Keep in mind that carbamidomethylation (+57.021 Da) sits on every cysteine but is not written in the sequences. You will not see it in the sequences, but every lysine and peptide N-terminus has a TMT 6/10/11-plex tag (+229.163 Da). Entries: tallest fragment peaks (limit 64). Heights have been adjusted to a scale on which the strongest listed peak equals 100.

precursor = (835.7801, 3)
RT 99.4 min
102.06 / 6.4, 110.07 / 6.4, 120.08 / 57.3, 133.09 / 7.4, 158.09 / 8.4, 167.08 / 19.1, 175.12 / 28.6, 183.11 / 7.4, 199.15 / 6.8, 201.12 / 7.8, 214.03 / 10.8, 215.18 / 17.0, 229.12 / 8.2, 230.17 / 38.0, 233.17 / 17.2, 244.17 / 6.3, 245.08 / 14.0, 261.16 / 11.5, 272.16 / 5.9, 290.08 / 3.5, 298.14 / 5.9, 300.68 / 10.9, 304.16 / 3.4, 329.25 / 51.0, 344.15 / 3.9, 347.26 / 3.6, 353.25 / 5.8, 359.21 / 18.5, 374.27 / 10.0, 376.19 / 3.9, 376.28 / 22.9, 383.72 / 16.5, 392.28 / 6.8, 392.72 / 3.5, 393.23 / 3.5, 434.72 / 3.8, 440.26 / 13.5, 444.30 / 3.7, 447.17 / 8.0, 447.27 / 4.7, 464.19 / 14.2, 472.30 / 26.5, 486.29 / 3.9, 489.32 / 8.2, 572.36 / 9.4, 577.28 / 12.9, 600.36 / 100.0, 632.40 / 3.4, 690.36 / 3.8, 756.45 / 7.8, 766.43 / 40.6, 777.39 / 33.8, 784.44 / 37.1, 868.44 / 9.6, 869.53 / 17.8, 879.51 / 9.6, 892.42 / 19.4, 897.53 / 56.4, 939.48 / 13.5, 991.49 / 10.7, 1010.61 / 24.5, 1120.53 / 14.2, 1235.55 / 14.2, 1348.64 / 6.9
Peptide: ELQPSIIFIDEVDSLLCER (99%)
Elemental formula: C108[13C]4H182N25[15N]O36S
Calculated monoisotopic mass: 2504.3035 Da
Intensity explained: 72%
Bond coverage: 17 of 18
From protein: Spastin (Spast, Q9QYY8)
Location: 430-448
Observed mass: 2504.318 Da
Ion assignments: 102.06: Imm-E; 120.08: Imm-F; 158.09: y1-17; 175.12: y1; 183.11: internal-SI-18; 201.12: internal-SI; 229.12: internal-ID; 230.17: tag ion; 233.17: internal-IF-28; 245.08: internal-DE; 261.16: internal-IF; 290.08: internal-CE; 304.16: y2; 344.15: internal-DEV; 359.21: b1; 376.19: internal-FID; 444.30: a2; 447.17: y3-17; 464.19: y3; 472.30: b2; 572.36: a3; 577.28: y4; 600.36: b3; 690.36: y5; 756.45: a5; 766.43: b5-18; 777.39: y6; 784.44: b5; 869.53: a6; 879.51: b6-18; 892.42: y7; 897.53: b6; 991.49: y8; 1010.61: b7; 1120.53: y9; 1235.55: y10; 1348.64: y11

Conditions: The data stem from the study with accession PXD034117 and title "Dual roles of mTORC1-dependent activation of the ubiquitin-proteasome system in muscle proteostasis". This one is from Mus musculus. Sample conditions: material: skeletal muscle. Proteolytic enzyme: trypsin. Instrument used: Q Exactive HF.